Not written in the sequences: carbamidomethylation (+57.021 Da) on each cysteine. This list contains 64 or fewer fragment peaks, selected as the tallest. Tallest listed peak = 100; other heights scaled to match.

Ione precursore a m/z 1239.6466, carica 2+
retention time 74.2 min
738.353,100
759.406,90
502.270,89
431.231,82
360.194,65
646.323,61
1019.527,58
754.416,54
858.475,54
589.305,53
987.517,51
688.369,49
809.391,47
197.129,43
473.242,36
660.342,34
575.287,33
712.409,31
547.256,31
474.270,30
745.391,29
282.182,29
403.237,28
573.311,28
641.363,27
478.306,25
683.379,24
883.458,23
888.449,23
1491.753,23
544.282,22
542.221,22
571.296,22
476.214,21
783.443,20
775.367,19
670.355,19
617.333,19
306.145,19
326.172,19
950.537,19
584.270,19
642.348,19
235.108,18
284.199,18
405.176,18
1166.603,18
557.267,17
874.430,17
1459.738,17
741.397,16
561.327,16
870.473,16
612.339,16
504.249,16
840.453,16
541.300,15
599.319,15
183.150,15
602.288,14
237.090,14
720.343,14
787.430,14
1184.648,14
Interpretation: IVAFADAAVEPIDFPIAPVYAASM (0.99)
Mods: none; Molecular formula: C117H176N24O33S; Precursor error: +9.4 ppm; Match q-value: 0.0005; From protein: Acetyl-CoA acetyltransferase, mitochondrial (ACAT1, P24752); Protein positions: 312-335; Protein's organism: Homo sapiens; Measured neutral mass: 2477.279 Da; Peptide ends: one end was not made by the enzyme; Residues whose order the peaks leave open: I1-A3, F4-D6, P11-D13, P15-I16, P18-A22, S23-M24
Fragment ions: 738.353 -> y7, 759.406 -> b8, 502.270 -> internal-PVYAA, 431.231 -> internal-APVY, 360.194 -> internal-PVY, 1019.527 -> y10, 858.475 -> b9, 589.305 -> internal-PVYAAS, 987.517 -> b10, 688.369 -> b7, 809.391 -> y8, 473.242 -> internal-PIDF, 282.182 -> internal-PIA, 478.306 -> internal-PIAPV, 683.379 -> internal-PIDFPI, 1491.753 -> y14, 670.355 -> b7-H2O, 617.333 -> b6, 306.145 -> internal-YAA, 326.172 -> internal-VEP, 284.199 -> b3, 405.176 -> internal-AFAD, 1166.603 -> y11, 1459.738 -> b14, 741.397 -> b8-H2O, 840.453 -> b9-H2O, 599.319 -> b6-H2O, 237.090 -> y2, 720.343 -> y7-H2O

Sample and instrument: This one is from Homo sapiens. Recorded for this sample: material: kidney biopsy, formalin-fixed paraffin-embedded; clinical group: focal segmental glomerulosclerosis (children). Proteolytic enzyme: trypsin. Setup: Q Exactive HF, HCD.